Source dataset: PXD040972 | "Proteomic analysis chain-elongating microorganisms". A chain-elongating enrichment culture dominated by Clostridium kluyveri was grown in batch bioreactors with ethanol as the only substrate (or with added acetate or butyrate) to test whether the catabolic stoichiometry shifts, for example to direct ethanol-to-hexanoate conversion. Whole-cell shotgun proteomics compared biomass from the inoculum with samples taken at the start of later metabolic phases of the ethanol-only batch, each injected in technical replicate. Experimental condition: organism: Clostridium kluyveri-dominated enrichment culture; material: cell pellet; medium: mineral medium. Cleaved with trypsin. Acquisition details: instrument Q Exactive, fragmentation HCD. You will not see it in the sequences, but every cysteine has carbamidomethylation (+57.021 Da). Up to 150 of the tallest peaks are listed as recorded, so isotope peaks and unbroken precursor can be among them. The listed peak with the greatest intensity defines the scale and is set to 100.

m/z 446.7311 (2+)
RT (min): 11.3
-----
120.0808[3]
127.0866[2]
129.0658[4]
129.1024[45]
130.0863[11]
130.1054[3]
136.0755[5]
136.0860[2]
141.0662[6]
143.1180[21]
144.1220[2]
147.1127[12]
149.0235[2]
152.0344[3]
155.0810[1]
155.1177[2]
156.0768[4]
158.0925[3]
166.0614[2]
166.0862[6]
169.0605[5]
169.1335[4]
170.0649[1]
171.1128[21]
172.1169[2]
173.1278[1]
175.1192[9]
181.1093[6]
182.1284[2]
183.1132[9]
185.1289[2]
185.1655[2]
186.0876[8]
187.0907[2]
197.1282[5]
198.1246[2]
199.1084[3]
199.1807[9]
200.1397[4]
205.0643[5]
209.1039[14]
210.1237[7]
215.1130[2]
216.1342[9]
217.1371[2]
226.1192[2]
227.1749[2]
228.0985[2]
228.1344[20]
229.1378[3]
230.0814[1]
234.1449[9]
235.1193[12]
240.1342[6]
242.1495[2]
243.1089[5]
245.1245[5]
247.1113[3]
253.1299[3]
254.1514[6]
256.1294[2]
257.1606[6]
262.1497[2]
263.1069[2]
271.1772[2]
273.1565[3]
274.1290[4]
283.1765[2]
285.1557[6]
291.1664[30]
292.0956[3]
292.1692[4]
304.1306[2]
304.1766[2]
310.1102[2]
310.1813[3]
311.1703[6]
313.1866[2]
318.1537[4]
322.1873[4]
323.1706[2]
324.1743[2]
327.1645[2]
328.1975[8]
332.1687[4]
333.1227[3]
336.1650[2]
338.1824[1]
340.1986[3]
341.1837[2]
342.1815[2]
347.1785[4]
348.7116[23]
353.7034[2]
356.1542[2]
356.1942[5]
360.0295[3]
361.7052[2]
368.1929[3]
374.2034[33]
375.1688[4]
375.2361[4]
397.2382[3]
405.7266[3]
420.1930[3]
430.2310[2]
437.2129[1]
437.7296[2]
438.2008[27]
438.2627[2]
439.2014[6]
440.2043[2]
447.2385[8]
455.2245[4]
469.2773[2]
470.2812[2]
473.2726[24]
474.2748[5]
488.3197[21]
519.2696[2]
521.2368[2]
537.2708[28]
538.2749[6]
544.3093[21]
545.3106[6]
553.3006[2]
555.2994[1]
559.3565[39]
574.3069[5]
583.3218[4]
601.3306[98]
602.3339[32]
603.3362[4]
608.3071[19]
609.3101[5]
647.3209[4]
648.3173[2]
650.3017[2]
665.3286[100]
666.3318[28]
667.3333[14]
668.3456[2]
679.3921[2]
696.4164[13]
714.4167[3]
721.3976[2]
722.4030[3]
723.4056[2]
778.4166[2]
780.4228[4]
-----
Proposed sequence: GGLGAVM[Oxidation]GSK, 99%
PTMs: oxidation on M7
Monoisotopic mass: 891.4484 Da
Error: -0.8 ppm
Explained intensity: 59%
Measured neutral mass: 891.448 Da
Stretches of unproven order: none
Ions assigned:
y1-18 129.1024
y1-17 130.0863
y1-18 M+1 130.1054
y1 147.1127
a3 200.1397
b3-18 210.1237
y2-18 216.1342
y2-18 M+1 217.1371
b3 228.1344
b3 M+1 229.1378
y2 234.1449
internal-LGA 242.1495
a4 257.1606
y3-18 273.1565
b4 285.1557
y3 291.1664
internal-M[Oxidation]GS 292.0956
y3 M+1 292.1692
internal-VM[Oxidation]G 304.1306
a5 328.1975
b5-18 338.1824
b5 356.1942
y4-64 374.2034
internal-GAVM[Oxidation] 375.1688
y4-18 420.1930
precursor-18^2 437.7296
y4 438.2008
y4 M+1 439.2014
y4 M+2 440.2043
y5-64 473.2726
y5-64 M+1 474.2748
y5 537.2708
y5 M+1 538.2749
y6-64 544.3093
y6-64 M+1 545.3106
y7-64 601.3306
y7-64 M+1 602.3339
y7-64 M+2 603.3362
y6 608.3071
y6 M+1 609.3101
y7-18 647.3209
y7 665.3286
y7 M+1 666.3318
y7 M+2 667.3333
y8-64 714.4167
y8 778.4166